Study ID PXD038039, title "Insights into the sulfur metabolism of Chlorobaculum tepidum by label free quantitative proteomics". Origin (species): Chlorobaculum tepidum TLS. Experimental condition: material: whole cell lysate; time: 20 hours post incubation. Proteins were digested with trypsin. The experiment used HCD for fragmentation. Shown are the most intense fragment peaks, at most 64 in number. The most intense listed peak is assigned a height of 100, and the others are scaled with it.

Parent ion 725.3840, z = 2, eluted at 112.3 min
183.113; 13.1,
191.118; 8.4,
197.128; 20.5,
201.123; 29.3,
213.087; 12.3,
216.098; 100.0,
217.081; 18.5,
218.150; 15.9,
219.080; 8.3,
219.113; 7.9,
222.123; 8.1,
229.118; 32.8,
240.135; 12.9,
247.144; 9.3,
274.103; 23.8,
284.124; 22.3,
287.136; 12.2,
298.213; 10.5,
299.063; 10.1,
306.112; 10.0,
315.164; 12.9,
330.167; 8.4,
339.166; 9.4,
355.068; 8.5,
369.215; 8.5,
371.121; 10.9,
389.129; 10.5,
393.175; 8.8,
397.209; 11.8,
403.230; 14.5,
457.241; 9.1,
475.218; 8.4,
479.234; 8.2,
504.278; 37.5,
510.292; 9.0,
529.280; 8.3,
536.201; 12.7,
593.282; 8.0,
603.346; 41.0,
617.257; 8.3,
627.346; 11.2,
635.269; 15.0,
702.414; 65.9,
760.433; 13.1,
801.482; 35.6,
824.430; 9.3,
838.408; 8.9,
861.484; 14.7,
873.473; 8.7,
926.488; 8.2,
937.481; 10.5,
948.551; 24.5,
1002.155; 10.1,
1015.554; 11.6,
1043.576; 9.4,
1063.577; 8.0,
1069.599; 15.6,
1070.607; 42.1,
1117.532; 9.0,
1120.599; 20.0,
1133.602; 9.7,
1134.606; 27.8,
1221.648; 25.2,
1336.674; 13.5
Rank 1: IDTGDFVVVTNAAK (very strong, 99%)
Modifications: none
Monoisotopic mass: 1448.7511 Da
Bond coverage: 11 of 13
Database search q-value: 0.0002
Cleavage: one end was not made by the enzyme
Peak identities:
a2 201.12
y2 218.15
b2 229.12
internal DTG 274.10
internal TNA 287.14
internal VVV 298.21
internal VTN 315.16
b3 330.17
internal DTGD 389.13
y4 403.23
y5 504.28
y6 603.35
y7 702.41
y8 801.48
y9 948.55
y10 1063.58
y11 1120.60
y12 1221.65
y13 1336.67